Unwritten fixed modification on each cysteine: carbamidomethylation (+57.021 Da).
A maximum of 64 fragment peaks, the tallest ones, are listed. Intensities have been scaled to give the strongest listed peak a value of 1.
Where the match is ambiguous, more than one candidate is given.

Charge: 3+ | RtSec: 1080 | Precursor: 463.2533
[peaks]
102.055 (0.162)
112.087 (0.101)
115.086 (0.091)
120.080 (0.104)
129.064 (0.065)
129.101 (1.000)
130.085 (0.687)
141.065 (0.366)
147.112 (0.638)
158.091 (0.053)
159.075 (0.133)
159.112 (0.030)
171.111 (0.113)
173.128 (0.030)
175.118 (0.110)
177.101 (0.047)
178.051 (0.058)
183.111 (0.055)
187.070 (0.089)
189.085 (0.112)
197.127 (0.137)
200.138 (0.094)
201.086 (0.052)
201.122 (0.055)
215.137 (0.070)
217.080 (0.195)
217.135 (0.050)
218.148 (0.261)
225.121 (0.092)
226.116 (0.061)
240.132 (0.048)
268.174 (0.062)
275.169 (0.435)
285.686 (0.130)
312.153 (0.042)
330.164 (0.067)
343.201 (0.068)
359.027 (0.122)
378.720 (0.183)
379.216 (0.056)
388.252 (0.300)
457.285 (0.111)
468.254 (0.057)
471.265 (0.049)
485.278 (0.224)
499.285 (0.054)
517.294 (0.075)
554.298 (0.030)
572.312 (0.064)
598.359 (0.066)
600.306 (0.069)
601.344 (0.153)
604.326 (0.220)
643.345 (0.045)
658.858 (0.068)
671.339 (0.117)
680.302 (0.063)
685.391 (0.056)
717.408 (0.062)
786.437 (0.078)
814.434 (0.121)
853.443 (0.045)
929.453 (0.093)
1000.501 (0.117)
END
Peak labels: 147.112 y1 +K, 218.148 y2 +A, 275.169 y3 +G, 388.252 y4 +L, 517.294 y5 +E, 604.326 y6 +S, 717.408 y7 +L, 601.344 y11^2+, 658.858 y12^2+ +D, 187.070 b2 +AD, 471.265 b4 +KR, 671.339 b6 +AE, 1000.501 b9 +LSE, 129.101 y1-18, 130.085 y1-17, 200.138 y2-18, 201.122 y2-17, 499.285 y5-18, 853.443 b8-18, 159.075 a2, 643.345 a6, 129.064 int GA, 171.111 int LG, 189.085 int SE-28, 201.086 int AE, 217.080 int SE, 312.153 int ELS-18, 330.164 int ELS, 485.278 int KRAE, 102.055 imm E, 112.087 imm R-17
Sequence: ADKRAELSELGAK
Probability: 0.99
Formula: C58H102N18O21 | Calculated mass: 1386.7467 Da | Error: -6.2 ppm | Matched intensity: 67% | Backbone bonds with an ion: 10 of 12 | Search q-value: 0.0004 | From protein: Jag (jag, Q7BUY9) | Protein positions: 106-118 | Taxon: Streptomyces coelicolor | Stretches of unproven order: K3-R4, A5-E6

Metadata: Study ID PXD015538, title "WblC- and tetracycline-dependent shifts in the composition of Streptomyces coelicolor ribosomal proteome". Species of origin: Streptomyces coelicolor A3(2). YEME cultures treated with 0.25 µg/ml tetracycline for 2 h; 70S ribosomes purified by sucrose gradient, urea denatured, reduced, alkylated, trypsin digested, C18 cleaned; nanoLC C18 100 min gradient, Q Exactive HCD, label-free quantification in MaxQuant. Conditions of this sample: strain: A3(2); material: 70S ribosome fraction; genotype: wblC deletion mutant; treatment: tetracycline; dose: 0.25 µg/ml; time: 2 h. The protein sample was treated with trypsin for digestion. Measured on Q Exactive (HCD).